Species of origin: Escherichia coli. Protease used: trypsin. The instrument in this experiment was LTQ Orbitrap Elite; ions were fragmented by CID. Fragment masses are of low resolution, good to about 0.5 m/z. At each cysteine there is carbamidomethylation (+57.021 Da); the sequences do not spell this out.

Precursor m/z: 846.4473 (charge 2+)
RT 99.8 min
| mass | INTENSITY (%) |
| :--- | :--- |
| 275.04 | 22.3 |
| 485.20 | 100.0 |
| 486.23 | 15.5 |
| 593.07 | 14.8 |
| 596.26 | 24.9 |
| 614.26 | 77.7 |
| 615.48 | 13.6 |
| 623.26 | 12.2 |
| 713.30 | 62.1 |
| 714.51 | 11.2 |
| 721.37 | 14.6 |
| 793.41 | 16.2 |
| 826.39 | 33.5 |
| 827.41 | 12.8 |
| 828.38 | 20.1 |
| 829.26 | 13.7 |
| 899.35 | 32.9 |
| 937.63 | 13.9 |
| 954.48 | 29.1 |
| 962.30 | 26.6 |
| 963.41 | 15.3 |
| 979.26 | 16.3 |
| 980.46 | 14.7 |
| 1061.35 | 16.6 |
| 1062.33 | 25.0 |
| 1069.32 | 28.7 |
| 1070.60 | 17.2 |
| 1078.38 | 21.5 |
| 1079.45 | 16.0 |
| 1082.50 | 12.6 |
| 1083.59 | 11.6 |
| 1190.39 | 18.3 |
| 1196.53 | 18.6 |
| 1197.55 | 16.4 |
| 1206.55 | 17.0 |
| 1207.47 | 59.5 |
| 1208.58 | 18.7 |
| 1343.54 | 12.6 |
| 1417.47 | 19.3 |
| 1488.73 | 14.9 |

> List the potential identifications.
AGGYFNQQIVEPIAGK, probability 99%

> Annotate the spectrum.
275.04,y3+
485.20,y5+
486.23,y5+ isotope
593.07,b6-NH3+
596.26,y6-H2O+
614.26,y6+
713.30,y7+
826.39,y8+
827.41,y8+ isotope
954.48,y9+
962.30,b9-NH3+
963.41,b9-NH3+ isotope
979.26,b9+
1061.35,b10-NH3+
1078.38,b10+
1079.45,b10+ isotope
1082.50,y10+
1190.39,b11-NH3+
1196.53,y11+
1197.55,y11+ isotope
1207.47,b11+
1208.58,b11+ isotope
1343.54,y12+
1417.47,b13+
1488.73,b14+

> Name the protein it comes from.
Protein Smp (smp, P60777), residues 120 to 135.

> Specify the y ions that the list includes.
y3, y5, y6, y7, y8, y9, y10, y11 and y12.